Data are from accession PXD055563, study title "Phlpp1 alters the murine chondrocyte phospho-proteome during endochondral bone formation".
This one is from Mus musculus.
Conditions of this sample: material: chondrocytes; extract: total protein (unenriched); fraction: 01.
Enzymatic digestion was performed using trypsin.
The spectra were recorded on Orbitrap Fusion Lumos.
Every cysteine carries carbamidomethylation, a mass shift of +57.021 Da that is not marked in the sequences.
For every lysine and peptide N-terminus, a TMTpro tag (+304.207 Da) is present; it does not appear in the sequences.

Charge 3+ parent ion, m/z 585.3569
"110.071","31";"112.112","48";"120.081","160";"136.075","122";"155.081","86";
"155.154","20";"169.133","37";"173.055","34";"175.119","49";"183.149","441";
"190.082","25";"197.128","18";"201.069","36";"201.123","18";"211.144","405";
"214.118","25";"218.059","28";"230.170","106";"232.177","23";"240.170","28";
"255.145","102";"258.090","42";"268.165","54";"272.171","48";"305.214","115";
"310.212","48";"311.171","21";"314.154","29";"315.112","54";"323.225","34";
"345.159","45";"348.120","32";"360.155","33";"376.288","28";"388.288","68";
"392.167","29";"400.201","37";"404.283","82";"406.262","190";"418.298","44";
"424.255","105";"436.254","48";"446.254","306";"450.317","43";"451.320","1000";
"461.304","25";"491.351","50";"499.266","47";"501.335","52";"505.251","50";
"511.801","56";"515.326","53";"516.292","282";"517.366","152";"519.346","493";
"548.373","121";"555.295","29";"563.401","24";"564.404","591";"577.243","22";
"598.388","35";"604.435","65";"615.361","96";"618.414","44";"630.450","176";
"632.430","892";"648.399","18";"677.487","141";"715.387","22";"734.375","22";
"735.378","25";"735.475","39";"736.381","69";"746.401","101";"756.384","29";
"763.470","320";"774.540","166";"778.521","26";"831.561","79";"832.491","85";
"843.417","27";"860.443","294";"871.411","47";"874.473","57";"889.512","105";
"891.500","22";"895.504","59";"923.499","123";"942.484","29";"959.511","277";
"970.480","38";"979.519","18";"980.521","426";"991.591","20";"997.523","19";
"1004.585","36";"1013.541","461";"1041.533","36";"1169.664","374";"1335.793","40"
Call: TILMCGPLIK
Posterior probability: 0.99
PTMs: only the fixed ones
Elemental formula: C67[13C]14H142N14[15N]4O19S2
Calculated mass: 1753.0491 Da
Bond coverage: 9 of 9
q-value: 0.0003
Protein: Proline-, glutamic acid- and leucine-rich protein 1 (Pelp1, Q9DBD5)
Location: 533-542
Protein's organism: Mus musculus
Neutral mass: 1753.049 Da
What each peak is:
451.320 y1
632.430 b3
564.404 y2
519.346 b2
183.149 int PL-CO
980.521 b6
211.144 int PL
763.470 b4
406.262 b1
774.540 y4
677.487 y3
923.499 b5
305.214 whole tag
155.081 int GP
831.561 y5
604.435 a3
895.504 a5
268.165 int GPL
315.112 int CGP
501.335 b2-H2O
491.351 a2
735.475 a4
218.059 int CG
991.591 y6